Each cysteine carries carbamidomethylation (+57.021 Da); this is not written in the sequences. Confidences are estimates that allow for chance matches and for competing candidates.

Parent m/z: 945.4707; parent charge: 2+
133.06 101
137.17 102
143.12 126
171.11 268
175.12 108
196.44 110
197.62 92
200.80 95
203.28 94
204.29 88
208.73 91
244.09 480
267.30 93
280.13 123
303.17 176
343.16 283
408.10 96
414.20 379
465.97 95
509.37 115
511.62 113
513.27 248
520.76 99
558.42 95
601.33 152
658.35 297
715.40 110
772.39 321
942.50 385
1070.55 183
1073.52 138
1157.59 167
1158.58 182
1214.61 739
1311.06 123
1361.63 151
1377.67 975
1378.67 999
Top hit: AVDQVYGSQGLNGPESLR (very high)
Mods: none | Molecular formula: C80H128N24O29 | Monoisotopic mass: 1888.9279 Da | Error: -0.6 ppm | Protein: Dynactin subunit 1 (DCTN1, A0A671VQY2) | Residues: 874-891 | Precursor neutral mass: 1888.927 Da
Identified fragments: 175.12 -> y(1), 601.33 -> y(5), 658.35 -> y(6), 772.39 -> y(7), 942.50 -> y(9), 1070.55 -> y(10), 1157.59 -> y(11), 1214.61 -> y(12), 1377.67 -> y(13), 171.11 -> b(2), 414.20 -> b(4), 513.27 -> b(5), 143.12 -> a(2), 244.09 -> internal DQ, 343.16 -> internal VDQ, 1158.58 -> y(11) iso1, 1378.67 -> y(13) iso1

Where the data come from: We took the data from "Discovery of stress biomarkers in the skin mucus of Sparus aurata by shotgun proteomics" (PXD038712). This sample is of Sparus aurata origin. Experimental condition: material: skin mucus; treatment: hypoxia. For digestion, trypsin was used. The spectra were recorded on Q Exactive.